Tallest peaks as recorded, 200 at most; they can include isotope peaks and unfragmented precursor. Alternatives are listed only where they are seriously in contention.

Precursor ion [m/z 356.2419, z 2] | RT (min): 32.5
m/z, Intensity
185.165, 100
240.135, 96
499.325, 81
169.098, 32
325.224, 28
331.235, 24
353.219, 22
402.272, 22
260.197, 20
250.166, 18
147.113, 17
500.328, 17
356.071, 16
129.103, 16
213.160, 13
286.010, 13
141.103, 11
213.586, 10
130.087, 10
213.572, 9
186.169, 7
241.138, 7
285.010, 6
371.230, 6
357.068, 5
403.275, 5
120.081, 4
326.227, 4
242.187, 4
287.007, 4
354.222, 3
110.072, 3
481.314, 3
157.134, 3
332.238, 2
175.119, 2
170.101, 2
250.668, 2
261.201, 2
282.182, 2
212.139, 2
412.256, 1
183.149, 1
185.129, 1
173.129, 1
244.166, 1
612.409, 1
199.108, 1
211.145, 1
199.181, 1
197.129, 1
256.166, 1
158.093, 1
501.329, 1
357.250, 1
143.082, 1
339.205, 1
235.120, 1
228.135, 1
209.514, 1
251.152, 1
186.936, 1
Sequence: VIPAALK (99%)
Calculated monoisotopic mass: 710.4691 Da | Precursor error: +0.3 ppm | Protein match: Haloacid dehalogenase-like hydrolase domain-containing 5 (HDHD5, Q9BXW7) | Location: 63-69 | Precursor neutral mass: 710.469 Da | Residues the ladder does not order: none
Matched peaks: 129.103 [y1-18], 130.087 [y1-17], 141.103 [int(PA-28)], 143.082 [int(AA)], 147.113 [y1], 157.134 [int(AL-28)], 169.098 [int(PA)], 170.101 [int(PA) 13C], 183.149 [int(IP-28)], 185.129 [int(AL)], 185.165 [a2], 186.169 [a2 13C], 211.145 [int(IP)], 213.160 [b2], 240.135 [int(PAA)], 241.138 [int(PAA) 13C], 242.187 [y2-18], 250.166 [y5^2], 250.668 [y5^2 13C], 256.166 [int(AAL)], 260.197 [y2], 261.201 [y2 13C], 282.182 [int(IPA)], 331.235 [y3], 332.238 [y3 13C], 353.219 [int(IPAA)], 354.222 [int(IPAA) 13C], 402.272 [y4], 403.275 [y4 13C], 499.325 [y5], 500.328 [y5 13C], 501.329 [y5 13C2], 612.409 [y6]

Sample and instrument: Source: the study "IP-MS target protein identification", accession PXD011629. The sample: material: SDS-PAGE gel band of immunoprecipitate; treatment: immunoprecipitation with monoclonal antibody; extract: antibody pull-down, in-gel digest. The digesting enzyme was trypsin. Method used for fragmentation: HCD.